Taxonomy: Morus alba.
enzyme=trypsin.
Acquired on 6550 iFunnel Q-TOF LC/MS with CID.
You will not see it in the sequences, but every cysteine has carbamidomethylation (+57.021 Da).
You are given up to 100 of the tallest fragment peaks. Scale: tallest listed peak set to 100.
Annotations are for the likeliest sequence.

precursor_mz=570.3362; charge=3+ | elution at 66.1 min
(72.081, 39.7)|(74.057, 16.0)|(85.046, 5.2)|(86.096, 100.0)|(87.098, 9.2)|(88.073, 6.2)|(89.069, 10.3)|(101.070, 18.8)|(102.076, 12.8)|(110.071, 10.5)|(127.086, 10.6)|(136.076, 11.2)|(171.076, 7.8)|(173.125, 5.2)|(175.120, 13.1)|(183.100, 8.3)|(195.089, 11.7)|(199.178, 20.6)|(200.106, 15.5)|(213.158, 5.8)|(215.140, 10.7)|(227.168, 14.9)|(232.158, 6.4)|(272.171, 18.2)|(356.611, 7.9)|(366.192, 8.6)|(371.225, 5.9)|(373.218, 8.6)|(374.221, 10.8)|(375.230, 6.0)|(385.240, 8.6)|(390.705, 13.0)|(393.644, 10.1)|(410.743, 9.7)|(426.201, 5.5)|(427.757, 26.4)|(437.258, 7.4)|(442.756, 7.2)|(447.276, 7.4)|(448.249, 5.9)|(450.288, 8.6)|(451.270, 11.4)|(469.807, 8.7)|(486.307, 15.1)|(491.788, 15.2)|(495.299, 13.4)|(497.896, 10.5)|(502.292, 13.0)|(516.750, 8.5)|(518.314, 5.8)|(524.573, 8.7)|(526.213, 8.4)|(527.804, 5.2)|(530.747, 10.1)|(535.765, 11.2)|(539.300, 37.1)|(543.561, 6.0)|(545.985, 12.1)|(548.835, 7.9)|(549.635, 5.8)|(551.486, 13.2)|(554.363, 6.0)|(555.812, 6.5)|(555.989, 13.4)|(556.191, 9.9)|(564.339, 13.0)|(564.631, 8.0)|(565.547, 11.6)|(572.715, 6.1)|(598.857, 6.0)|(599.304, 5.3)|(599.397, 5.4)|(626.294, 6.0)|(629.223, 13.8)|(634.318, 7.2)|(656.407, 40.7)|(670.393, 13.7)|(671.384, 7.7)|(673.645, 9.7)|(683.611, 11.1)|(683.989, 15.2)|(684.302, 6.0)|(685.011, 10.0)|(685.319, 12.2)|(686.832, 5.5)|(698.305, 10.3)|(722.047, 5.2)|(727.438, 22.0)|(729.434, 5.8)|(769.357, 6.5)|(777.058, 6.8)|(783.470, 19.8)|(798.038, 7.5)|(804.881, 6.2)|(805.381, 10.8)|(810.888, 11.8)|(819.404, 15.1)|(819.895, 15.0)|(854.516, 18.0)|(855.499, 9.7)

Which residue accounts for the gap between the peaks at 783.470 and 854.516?
The gap comes to 71.046. The residue that fits is alanine (A), residue mass 71.037.

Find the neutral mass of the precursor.
(m/z − 1.00728) × 3 = 1707.987 Da.

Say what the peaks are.
y1 +R at 175.120; y2 +P at 272.171; y3 +T at 373.218; y4 +L at 486.307; y5 +L at 599.397; y6 +G at 656.407; y7 +A at 727.438; y8 +Q at 855.499; b6 at 670.393; b7 +L at 783.470; b8 +A at 854.516; b8++ at 427.757; b9++ +Q at 491.788; b11++ +AG at 555.812; b4-H2O at 450.288; b4-NH3 at 451.270; precursor-H2O+++ at 564.339; internal GLLT at 385.240; Imm-L/I at 86.096; Imm-Q at 101.070

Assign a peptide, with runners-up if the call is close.
RPITTTLAQAGLLTPR
Reliability: 90%

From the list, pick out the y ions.
y1, y2, y3, y4, y5, y6, y7 and y8.

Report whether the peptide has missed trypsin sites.
No missed cleavages.

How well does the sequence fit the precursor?
m/z (calc) = 570.3405; error = -7.5 ppm.